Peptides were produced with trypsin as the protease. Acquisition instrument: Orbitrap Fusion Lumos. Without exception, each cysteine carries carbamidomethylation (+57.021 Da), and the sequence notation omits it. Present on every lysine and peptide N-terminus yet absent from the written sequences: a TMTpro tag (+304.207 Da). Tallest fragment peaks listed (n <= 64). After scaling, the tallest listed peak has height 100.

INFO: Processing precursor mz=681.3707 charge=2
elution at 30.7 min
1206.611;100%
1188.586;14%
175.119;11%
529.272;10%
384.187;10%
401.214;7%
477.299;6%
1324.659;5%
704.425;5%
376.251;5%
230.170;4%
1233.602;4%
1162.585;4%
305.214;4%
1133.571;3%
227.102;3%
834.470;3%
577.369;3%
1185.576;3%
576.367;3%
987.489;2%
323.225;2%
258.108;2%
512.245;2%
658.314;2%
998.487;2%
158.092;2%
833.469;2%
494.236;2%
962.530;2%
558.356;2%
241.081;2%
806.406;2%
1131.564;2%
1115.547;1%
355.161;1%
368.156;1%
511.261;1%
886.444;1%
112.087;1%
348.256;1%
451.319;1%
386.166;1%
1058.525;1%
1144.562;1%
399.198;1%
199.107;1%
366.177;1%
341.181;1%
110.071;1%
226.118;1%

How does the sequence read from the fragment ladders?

The precursor appears at m/z 681.3707 with charge 2+; its neutral mass is 1360.727 Da.

The y ions, taken from the C-terminus, build up from water plus a proton (19.018):
y1 175.119: +156.101 = R
y3 401.214: +226.095 = possibly E + P
y4 529.272: +128.058 = Q
y5 658.314: +129.042 = E
Beyond the last y ion, up to the whole peptide (MH+): 703.42 = an unassigned stretch

b series, reading in from the N-terminus, initial value a proton (1.007):
b1 376.251: +375.244 = A with the terminal +304.21
b2 477.299: +101.048 = T
b3 576.367: +99.068 = V
b4 704.425: +128.058 = Q
b5 833.469: +129.044 = E

Combined: ATVQEQ[226.095]R. These steps give only the mass of each gap.

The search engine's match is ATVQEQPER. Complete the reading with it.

PE weighs 226.095, for the gap of 226.095.
Whole peptide: calculated 1360.727 Da, measured 1360.727.

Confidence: very strong, 99%
Interpreted peaks: {"imm R-NH3": 112.087, "y1-NH3": 158.092, "y1": 175.119, "cleaved tag": 305.214, "a1": 348.256, "int. EQP": 355.161, "int. QEQ-H2O": 368.156, "b1": 376.251, "y3-NH3": 384.187, "int. QEQ": 386.166, "y3": 401.214, "b2": 477.299, "y4-H2O": 511.261, "y4-NH3": 512.245, "y4": 529.272, "b3-H2O": 558.356, "b3": 576.367, "y5": 658.314, "b4": 704.425, "b5": 833.469}